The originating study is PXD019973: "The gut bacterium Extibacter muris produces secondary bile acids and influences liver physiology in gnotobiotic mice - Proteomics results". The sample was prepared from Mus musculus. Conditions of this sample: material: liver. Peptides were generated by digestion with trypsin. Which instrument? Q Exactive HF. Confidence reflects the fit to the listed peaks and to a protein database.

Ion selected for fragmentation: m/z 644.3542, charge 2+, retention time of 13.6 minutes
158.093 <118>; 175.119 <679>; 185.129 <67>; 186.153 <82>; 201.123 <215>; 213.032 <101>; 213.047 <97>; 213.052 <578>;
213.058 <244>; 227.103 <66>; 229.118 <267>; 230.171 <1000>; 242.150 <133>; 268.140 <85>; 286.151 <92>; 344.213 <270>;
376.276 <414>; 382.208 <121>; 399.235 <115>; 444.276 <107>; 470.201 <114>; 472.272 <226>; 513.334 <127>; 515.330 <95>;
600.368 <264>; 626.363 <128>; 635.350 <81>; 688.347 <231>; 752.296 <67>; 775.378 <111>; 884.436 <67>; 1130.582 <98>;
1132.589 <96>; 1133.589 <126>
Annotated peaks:
376.276 y1 +K(tmt)
513.334 y2 +H
600.368 y3 +S
344.213 b1 +(tmt)-N
472.272 b2 +Q
688.347 b4 +SE
775.378 b5 +S
444.276 a2
635.350 prec-H2O^2
230.171 tag ion
Assignment: (tmt)-NQSESHK(tmt)
Certainty: high, 99%
Other contenders: none
Mods: a TMT 6/10/11-plex tag on the N-terminus and a TMT 6/10/11-plex tag on K7 | Formula: C48[13C]8H92N14[15N]2O18 | Theoretical neutral mass: 1286.6985 Da | Backbone bonds with an ion: 5 of 6 | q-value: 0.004 | Neutral mass: 1286.694 Da